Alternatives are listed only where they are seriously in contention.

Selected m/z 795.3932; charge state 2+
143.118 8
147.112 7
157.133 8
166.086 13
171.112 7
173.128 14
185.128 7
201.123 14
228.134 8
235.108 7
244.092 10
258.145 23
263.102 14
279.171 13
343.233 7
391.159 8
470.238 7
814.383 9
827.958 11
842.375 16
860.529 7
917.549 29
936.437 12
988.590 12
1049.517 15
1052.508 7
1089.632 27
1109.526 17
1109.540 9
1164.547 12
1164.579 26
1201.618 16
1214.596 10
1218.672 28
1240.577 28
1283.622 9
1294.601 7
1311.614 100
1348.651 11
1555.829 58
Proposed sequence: FDLSQNHPLGMAIF
Reliability: 99%
Modified residues: none
Elemental formula: C73H108N18O20S
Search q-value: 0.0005
Organism: Homo sapiens
Neutral mass: 1588.772 Da
Matched peaks: 166.086 (y1) | 235.108 (a2) | 263.102 (b2) | 279.171 (y2) | 814.383 (a7) | 842.375 (b7) | 1052.508 (b9) | 1109.540 (b10) | 1214.596 (y11) | 1240.577 (b11) | 1283.622 (a12) | 1294.601 (b12-NH3) | 1311.614 (b12)

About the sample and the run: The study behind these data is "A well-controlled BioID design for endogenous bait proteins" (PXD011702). The sample was taken from Homo sapiens. Recorded for this sample: strain: HCT116; material: cells; treatment: doxorubicin and biotin; dose: doxorubicin 1 µM; biotin 50 µM; time: 24 h; medium: McCoy's 5A with dialyzed FBS; extract: streptavidin enrichment of biotinylated proteins. Proteolysis was carried out with trypsin. The spectra were recorded on Q Exactive. Charge deconvolution was applied to those fragments whose charge was readable.